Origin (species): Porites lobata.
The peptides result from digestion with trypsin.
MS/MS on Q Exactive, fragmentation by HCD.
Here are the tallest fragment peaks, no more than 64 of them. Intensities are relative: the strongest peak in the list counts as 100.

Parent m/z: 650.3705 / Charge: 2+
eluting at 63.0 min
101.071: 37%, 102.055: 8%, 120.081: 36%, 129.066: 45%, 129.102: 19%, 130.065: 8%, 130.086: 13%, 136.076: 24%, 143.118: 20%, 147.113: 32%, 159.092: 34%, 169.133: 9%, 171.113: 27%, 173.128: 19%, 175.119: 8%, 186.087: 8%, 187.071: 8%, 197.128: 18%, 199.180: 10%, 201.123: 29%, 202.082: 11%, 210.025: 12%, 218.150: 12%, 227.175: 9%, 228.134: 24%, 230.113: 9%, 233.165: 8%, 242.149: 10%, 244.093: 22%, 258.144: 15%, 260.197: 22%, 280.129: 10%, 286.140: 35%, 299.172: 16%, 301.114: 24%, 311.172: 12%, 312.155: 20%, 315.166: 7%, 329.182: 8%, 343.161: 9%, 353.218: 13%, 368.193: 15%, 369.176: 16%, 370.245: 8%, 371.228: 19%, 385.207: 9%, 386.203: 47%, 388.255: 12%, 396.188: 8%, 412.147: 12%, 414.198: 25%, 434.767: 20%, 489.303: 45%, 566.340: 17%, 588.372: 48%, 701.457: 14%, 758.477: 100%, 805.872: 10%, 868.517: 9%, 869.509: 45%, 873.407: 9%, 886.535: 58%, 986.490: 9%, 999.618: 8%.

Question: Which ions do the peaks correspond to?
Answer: 147.113 y1 +K, 260.197 y2 +L, 388.255 y3 +Q, 489.303 y4 +T, 588.372 y5 +V, 701.457 y6 +I, 758.477 y7 +G, 886.535 y8 +Q, 999.618 y9 +L, 129.066 b2 +GA, 244.093 b3 +D, 301.114 b4 +G, 414.198 b5 +L, 129.102 y1-H2O, 130.086 y1-NH3, 370.245 y3-H2O, 371.228 y3-NH3, 868.517 y8-H2O, 869.509 y8-NH3, 434.767 y8-H2O^2, 396.188 b5-H2O, 101.071 a2, 386.203 a5, 143.118 GL-CO internal, 171.113 GL internal, 173.128 VT-CO internal, 186.087 QG internal, 187.071 AD internal, 201.123 VT internal, 230.113 TQ internal, 242.149 LQ internal, 286.140 DGL internal, 299.172 GLQ internal, 311.172 VTQ-H2O internal, 329.182 VTQ internal

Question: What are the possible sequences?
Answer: GADGLQGIVTQLK
Confidence in the match: almost certain, 99%